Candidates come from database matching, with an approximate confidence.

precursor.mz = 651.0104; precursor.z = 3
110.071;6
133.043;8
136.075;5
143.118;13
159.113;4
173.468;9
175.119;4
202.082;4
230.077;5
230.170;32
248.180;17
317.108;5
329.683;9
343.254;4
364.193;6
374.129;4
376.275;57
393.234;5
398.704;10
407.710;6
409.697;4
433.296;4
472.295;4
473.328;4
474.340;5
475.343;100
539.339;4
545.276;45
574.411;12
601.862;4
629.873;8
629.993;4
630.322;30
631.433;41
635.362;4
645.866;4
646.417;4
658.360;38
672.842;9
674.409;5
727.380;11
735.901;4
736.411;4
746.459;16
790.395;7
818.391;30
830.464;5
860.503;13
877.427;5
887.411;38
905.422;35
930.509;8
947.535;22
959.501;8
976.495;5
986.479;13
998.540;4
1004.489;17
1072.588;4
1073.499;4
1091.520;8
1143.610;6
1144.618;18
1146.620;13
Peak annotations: 376.275 is y1+, 475.343 is y2+, 574.411 is y3+, 631.433 is y4+, 746.459 is y5+, 860.503 is y6+, 947.535 is y7+, 545.276 is b3+, 658.360 is b4+, 818.391 is b5+, 905.422 is b6+, 1004.489 is b7+, 1091.520 is b8+, 930.509 is y7-NH3+, 887.411 is b6-H2O+, 986.479 is b7-H2O+, 790.395 is a5+, 877.427 is a6+, 976.495 is a7+, 202.082 is int(SN), 230.077 is int(ND), 317.108 is int(SND), 374.129 is int(SNDG), 133.043 is immonium C(cam), 230.170 is intact tag
Possible identities:
1. [TMT6plex]-DAELC[Carbamidomethyl]SVSNDGVVK[TMT6plex] (99%)
Modifications: a TMT 6/10/11-plex tag on the N-terminus, carbamidomethylation on C5 and a TMT 6/10/11-plex tag on K14
Molecular formula: C76[13C]8H141N19[15N]2O29S
Theoretical neutral mass: 1950.0134 Da
Bonds covered: 11 of 13
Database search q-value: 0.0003
From protein: WD40 repeat-containing protein (CTHT_0010010, G0S0H2)
Location: 96-109
Taxon: Chaetomium thermophilum
Observed mass: 1950.009 Da

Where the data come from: The origin of the sample is Thermochaetoides thermophila. Experimental condition: strain: CGMCC 3.17990; material: mycelium; medium: CCM medium; time: 3 days growth; temperature: 30, 50 and 55 °C mixed in one TMT set; fraction: 6. Enzymatic digestion was performed using trypsin. Instrument = Q Exactive Plus; fragmentation = HCD.